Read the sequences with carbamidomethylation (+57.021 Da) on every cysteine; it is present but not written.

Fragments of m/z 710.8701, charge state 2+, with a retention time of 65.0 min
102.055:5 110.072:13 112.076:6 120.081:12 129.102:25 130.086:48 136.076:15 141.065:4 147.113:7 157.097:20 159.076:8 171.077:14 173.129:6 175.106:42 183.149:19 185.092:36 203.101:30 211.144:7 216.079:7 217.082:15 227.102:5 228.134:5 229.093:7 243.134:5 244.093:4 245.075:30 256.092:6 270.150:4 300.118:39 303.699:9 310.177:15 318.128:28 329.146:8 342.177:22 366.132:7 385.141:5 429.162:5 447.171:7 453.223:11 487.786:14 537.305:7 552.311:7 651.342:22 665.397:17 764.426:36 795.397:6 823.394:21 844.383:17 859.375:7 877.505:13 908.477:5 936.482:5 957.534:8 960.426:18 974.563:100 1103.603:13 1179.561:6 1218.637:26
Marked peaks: 147.11 is y1, 310.18 is y2, 537.31 is y4, 651.34 is y5, 764.43 is y6, 877.51 is y7, 974.56 is y8, 487.79 is y8^2, 1103.60 is y9, 552.31 is y9^2, 1218.64 is y10, 203.10 is b2, 318.13 is b3, 447.17 is b4, 129.10 is y1-H2O, 130.09 is y1-NH3, 957.53 is y8-NH3, 185.09 is b2-H2O, 300.12 is b3-H2O, 429.16 is b4-H2O, 175.11 is a2, 183.15 is internal PI-CO, 211.14 is internal PI, 217.08 is internal TD, 227.10 is internal EP, 228.13 is internal LN, 229.09 is internal NN, 245.08 is internal DE, 342.18 is internal LNN, 665.40 is internal PILNNL, 102.06 is immonium E, 136.08 is immonium Y
Likeliest peptide: TTDEPILNNLYK
Reliability: confident
Modified residues: none
Chemical formula: C63H101N15O22
Calculated mass: 1419.7246 Da
Precursor mass error: +0.8 ppm
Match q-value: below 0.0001
Species: Streptococcus mutans
Order not fixed by the main ion series: N9-L10

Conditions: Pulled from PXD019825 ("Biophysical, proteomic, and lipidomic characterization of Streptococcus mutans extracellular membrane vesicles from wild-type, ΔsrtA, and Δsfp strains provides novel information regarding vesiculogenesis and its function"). The sample was obtained from Streptococcus mutans serotype C. The sample: material: cytoplasmic membrane; medium: Terleckyj defined medium; genotype: srtA deletion. Digest: trypsin. The instrument used was Q Exactive HF.